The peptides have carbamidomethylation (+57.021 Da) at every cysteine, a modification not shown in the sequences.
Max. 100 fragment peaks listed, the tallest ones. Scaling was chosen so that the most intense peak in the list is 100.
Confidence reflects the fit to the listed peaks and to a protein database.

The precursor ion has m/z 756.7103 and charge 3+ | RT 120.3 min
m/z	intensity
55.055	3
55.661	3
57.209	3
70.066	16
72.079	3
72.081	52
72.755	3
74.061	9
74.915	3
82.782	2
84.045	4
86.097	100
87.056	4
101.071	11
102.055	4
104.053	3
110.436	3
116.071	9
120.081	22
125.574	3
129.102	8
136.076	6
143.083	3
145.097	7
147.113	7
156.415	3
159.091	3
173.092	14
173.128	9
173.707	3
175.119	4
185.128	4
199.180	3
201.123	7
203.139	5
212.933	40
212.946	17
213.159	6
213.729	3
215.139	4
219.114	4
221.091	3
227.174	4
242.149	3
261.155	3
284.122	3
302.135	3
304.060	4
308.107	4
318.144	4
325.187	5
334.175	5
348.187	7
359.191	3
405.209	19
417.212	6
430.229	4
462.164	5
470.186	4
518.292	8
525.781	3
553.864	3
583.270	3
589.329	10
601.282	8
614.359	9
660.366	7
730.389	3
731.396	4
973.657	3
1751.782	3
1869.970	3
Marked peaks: {"y1": 147.113, "y1++": 74.061, "y2": 261.155, "y3": 348.187, "y4": 405.209, "y5": 518.292, "y6": 589.329, "y7": 660.366, "b2": 173.092, "b3": 302.135, "b6": 601.282, "y1-H2O": 129.102, "b3-H2O": 284.122, "b5-H2O": 470.186, "b6-H2O": 583.270, "a2": 145.097, "int AA": 143.083, "int LS-CO": 173.128, "int AL": 185.128, "int LS": 201.123, "int LV": 213.159, "int GAL": 242.149, "int FC": 308.107, "int LSTG": 359.191, "imm V": 72.081, "imm E-H2O": 84.045, "imm L/I": 86.097, "imm N": 87.056, "imm E": 102.055, "imm F": 120.081}
Candidate: TAEDALSTGALVTFCAAALGSNK
Est. probability: 99%
Modifications: only the fixed ones | Molecular formula: C96H158N26O35S | Mass error: -0.6 ppm | Backbone bonds with an ion: 10 of 22 | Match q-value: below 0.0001 | Protein: Glycogen debranching enzyme (CNAG_04879, J9VS96) | Species: Cryptococcus neoformans

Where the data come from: Species of origin: Cryptococcus neoformans VNI. Conditions of this sample: strain: clinical isolate 2807 (VNI); material: cytoplasmic protein extract of yeast cells; medium: minimal medium. Peptides were generated by digestion with trypsin. The instrument was Q Exactive HF.